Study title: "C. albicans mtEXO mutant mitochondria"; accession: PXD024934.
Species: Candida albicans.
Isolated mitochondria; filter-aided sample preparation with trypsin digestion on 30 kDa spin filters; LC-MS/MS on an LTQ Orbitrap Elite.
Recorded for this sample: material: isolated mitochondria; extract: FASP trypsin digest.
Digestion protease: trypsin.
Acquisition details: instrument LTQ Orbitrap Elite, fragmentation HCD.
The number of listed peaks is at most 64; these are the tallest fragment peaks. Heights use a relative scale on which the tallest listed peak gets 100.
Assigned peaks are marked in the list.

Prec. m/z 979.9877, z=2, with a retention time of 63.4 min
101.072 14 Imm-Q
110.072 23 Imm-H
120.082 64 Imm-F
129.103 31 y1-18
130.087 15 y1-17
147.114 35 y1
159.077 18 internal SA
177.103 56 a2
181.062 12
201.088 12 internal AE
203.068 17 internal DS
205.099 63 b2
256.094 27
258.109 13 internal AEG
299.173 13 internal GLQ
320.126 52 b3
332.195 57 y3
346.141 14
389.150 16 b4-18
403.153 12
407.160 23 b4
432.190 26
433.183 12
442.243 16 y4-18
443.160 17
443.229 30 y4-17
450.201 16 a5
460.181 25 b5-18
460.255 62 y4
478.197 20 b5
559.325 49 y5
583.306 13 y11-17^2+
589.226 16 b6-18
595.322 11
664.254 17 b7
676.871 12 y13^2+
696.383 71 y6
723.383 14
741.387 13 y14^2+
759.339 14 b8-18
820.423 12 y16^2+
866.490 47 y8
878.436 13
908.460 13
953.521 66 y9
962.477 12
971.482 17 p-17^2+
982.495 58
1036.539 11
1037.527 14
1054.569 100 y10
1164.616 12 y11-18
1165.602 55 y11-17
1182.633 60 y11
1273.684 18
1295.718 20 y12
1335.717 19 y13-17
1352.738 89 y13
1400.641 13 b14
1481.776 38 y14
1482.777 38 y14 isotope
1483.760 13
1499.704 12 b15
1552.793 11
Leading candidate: GFDSAEGLQTSGLHVQGQK
P(correct): 99%
Calculated monoisotopic mass: 1957.9494 Da; Explained intensity: 83%; Cleavages seen: 15 of 18; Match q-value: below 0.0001; Source protein: Profilin (PFY1, P53696); Organism: Candida albicans; Precursor neutral mass: 1957.961 Da